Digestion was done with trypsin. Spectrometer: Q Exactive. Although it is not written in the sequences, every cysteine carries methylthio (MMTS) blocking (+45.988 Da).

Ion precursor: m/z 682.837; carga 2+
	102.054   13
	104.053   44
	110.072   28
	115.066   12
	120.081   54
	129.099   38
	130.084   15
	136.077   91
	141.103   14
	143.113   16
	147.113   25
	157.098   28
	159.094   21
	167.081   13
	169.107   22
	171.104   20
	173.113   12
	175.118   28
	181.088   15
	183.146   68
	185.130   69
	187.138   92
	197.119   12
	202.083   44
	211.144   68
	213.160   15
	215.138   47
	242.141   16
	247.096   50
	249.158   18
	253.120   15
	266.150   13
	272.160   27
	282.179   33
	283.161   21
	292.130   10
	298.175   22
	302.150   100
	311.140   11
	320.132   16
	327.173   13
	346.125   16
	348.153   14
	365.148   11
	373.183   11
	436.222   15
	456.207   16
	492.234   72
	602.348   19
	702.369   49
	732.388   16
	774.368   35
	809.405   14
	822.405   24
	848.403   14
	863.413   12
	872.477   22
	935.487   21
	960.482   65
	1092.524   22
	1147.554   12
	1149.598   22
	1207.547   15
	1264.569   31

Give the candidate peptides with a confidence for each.
SNYQGLPLPCVK - firm

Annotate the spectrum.
136.077 (immonium Y) | 147.113 (y1) | 202.083 (b2) | 365.148 (b3) | 492.234 (y4) | 702.369 (y6) | 872.477 (y8)

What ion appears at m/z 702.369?
The ion observed at m/z 702.369 is y6. It represents the last 6 residues (PLPCVK), charge 1+.